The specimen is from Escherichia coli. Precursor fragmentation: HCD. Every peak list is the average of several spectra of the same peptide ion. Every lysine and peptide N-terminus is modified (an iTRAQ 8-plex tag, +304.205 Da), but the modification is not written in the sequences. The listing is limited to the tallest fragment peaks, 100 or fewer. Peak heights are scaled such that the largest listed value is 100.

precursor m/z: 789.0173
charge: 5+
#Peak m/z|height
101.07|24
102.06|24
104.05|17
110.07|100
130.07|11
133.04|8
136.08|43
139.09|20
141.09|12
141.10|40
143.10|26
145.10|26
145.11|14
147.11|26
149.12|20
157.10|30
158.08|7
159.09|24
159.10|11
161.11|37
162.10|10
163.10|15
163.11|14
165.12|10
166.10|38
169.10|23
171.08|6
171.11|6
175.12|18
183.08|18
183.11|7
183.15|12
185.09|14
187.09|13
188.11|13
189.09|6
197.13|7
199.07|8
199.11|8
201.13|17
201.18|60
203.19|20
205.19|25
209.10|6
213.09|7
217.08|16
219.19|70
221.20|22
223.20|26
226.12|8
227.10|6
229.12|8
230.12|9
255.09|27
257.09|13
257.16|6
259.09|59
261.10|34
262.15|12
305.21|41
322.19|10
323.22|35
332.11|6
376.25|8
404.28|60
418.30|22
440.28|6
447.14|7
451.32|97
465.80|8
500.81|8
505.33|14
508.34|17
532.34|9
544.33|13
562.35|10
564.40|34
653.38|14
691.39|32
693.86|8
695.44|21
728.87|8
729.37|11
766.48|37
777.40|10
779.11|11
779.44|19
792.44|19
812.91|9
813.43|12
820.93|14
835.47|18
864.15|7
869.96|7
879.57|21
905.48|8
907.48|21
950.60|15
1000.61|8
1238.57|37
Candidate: VTGETN(deam)TDDLSPAPDAWSRPDIPLHALAMLK - almost certain
Modifications: deamidation on N6; Elemental formula: C160[13C]14H278N44[15N]2O55S; Monoisotopic mass: 3940.0502 Da; Matched intensity: 35%; Backbone bonds with an ion: 16 of 30; Protein's organism: Escherichia coli; Order taken from the database: T7-D9, S11-A13, P14-L24
Assignments: 102.06 imm. E | 104.05 imm. M | 110.07 imm. H | 159.09 imm. W | 305.21 whole tag | 322.19 internal LHA | 332.11 internal N(deam)TD | 404.28 b1 | 440.28 y5 2+ | 447.14 internal N(deam)TDD | 451.32 y1 | 505.33 b2 | 544.33 y7 2+ | 562.35 b3 | 564.40 y2 | 691.39 b4 | 695.44 y3 | 766.48 y4 | 779.11 y18 3+ | 779.44 y18 3+ isotope | 792.44 b5 | 864.15 y21 3+ | 879.57 y5 | 907.48 b6 | 950.60 y6 | 1238.57 b9